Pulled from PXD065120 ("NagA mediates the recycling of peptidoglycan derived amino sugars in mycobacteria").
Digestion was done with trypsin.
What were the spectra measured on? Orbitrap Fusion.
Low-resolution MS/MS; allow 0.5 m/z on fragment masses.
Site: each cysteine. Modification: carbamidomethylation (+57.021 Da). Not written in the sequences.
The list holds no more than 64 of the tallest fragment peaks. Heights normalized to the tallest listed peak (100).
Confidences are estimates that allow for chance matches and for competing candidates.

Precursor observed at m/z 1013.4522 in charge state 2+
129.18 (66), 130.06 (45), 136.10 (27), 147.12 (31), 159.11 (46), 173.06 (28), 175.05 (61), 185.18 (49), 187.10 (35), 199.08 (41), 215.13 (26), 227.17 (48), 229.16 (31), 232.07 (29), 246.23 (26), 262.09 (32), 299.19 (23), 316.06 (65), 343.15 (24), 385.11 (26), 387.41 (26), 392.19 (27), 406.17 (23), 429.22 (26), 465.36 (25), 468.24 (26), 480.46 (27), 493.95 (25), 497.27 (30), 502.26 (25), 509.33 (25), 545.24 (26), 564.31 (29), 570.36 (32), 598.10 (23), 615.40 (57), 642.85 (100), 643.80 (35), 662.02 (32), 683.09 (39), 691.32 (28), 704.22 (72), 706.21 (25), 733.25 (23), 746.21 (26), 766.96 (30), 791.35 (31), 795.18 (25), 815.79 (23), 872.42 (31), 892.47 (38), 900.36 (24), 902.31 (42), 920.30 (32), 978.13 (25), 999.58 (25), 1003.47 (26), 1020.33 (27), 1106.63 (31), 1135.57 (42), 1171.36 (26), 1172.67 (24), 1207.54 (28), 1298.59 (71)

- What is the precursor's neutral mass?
  Mass (neutral) 2024.890 Da, computed as (m/z − 1.00728) × 2.

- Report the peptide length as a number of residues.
  The peptide is 18 residues long.

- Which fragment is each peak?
  * 175.05 = y1 +R
* 232.07 = y2 +G
* 704.22 = y7
* 791.35 = y8 +S
* 892.47 = y9 +T
* 1020.33 = y10 +Q
* 1135.57 = y11 +D
* 1298.59 = y12 +Y
* 706.21 = y13^2+ +L
* 920.30 = y16^2+ +EWL
* 978.13 = y17^2+ +D
* 187.10 = b2 +AD
* 316.06 = b3 +E
* 502.26 = b4 +W
* 615.40 = b5 +L
* 215.13 = y2-17
* 1003.47 = y10-17
* 136.10 = immonium Y

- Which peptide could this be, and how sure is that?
  ADEWLLYDQTSPSACGGR - 0.99

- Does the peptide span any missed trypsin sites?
  No, none.

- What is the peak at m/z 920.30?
  m/z 920.30, ion y16^2+, the last 16 residues (EWLLYDQTSPSACGGR), charge 2+.